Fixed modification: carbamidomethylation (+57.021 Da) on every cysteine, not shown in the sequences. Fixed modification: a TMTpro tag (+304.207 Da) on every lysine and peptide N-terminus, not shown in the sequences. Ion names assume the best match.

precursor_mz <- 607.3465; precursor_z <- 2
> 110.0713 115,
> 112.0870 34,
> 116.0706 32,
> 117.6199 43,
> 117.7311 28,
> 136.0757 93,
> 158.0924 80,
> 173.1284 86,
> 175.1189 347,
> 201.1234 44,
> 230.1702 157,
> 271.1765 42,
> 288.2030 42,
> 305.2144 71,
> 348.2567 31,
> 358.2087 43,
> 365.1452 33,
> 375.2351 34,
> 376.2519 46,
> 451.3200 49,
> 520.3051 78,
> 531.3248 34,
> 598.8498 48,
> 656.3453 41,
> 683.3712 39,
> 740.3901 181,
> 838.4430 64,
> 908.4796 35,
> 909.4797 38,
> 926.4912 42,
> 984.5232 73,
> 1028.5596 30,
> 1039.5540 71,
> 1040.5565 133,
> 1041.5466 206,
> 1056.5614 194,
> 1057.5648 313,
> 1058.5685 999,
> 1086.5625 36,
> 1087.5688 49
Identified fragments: 175.1189 y1 +R; 288.2030 y2 +I; 375.2351 y3 +S; 531.3248 y5 +GV; 838.4430 y8 +GSY; 376.2519 b1 +A; 520.3051 b3 +GS; 683.3712 b4 +Y; 740.3901 b5 +G; 926.4912 b7 +VS; 158.0924 y1-NH3; 271.1765 y2-NH3; 358.2087 y3-NH3; 908.4796 b7-H2O; 348.2567 a1; 365.1452 internal GSYG; 112.0870 immonium R-NH3; 136.0757 immonium Y; 305.2144 intact tag; 909.4797 b7-H2O+i
Peptide: AGSYGVSIR
Confidence: confident
Alternative assignments: n/a
Mods: only the fixed ones | Molecular formula: C47[13C]7H89N13[15N]2O16 | Theoretical neutral mass: 1212.6787 Da | Cleavages seen: 7 of 8 | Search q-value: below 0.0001 | From protein: Cingulin-like protein 1 (CGNL1, Q0VF96) | Location: 37-45 | Species: Homo sapiens | Precursor neutral mass: 1212.678 Da | Stretches of unproven order: G2-S3

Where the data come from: Taxonomy: Homo sapiens. The protease here was trypsin. Data were collected with HCD fragmentation on Orbitrap Exploris 480.